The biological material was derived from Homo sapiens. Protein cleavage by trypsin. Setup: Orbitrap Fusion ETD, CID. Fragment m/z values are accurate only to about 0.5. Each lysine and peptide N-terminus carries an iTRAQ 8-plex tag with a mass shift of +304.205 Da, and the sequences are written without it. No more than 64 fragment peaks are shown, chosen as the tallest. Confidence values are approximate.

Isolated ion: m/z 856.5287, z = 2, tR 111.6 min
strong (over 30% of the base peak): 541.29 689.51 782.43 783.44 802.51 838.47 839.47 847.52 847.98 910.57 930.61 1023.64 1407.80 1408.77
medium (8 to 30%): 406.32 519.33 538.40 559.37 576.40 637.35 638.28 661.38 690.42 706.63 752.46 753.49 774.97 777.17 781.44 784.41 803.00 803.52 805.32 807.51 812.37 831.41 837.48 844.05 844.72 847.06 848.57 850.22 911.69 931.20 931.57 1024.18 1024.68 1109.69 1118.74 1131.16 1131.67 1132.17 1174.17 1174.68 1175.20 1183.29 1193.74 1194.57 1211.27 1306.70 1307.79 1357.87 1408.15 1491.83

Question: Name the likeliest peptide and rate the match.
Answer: TIGIIGAPFSK (near certain)

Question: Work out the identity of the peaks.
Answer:
538.40,y2
782.43,y4
910.57,y6
1023.64,y7
1193.74,y9
1306.70,y10
406.32,b1
519.33,b2
576.40,b3
689.51,b4
802.51,b5
930.61,b7
1174.68,b9
1118.74,y8-H2O
661.38,a4
847.52,parent-H2O++
690.42,b4 isotope
911.69,y6 isotope
1194.57,y9 isotope
1307.79,y10 isotope